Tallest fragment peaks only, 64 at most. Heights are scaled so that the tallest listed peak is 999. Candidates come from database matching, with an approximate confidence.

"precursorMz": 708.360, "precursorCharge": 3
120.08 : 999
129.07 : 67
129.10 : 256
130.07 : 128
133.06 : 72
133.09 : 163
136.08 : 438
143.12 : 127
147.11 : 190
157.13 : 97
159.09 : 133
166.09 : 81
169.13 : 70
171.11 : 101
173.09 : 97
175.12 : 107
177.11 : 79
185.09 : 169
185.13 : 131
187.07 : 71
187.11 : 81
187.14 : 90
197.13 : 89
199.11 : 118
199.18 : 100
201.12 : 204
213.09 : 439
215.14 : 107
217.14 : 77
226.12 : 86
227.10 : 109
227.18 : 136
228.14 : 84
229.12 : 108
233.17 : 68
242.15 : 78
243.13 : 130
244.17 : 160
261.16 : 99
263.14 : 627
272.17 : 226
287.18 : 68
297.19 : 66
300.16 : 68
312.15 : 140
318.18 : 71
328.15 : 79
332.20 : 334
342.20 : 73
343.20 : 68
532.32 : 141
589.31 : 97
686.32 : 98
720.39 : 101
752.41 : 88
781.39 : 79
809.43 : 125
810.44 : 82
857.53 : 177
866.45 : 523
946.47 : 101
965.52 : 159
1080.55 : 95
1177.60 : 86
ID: MPETGIGLFPDVGGGYFLPR
Conf.: 99%
Lower-ranked matches: none in contention
Elemental formula: C99H147N23O27S; Calculated mass: 2122.0557 Da; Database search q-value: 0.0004; Termini: one end was not made by the enzyme; Order not fixed by the main ion series: M1-G7, L8-F9, G15-Y16, F17-L18
Peak assignments:
immonium F: 120.08
immonium Y: 136.08
y1: 175.12
internal GIG: 228.14
y2: 272.17
internal PDV: 312.15
internal GLF: 318.18
internal PET: 328.15
y4: 532.32
y11++: 589.31
b7: 686.32
y6: 752.41
b8-H2O: 781.39
y7: 809.43
y8: 866.45
b9: 946.47
y9: 965.52
y10: 1080.55
y11: 1177.60

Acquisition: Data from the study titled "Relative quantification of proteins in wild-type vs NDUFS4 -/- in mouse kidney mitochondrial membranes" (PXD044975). Taxonomy: Mus musculus. Recorded for this sample: material: kidney mitochondrial membranes; genotype: Ndufs4 knockout (-/-); health: Leigh syndrome model; time: age 4-5 weeks. Peptides were generated by digestion with trypsin. MS/MS on Q Exactive HF, fragmentation by HCD.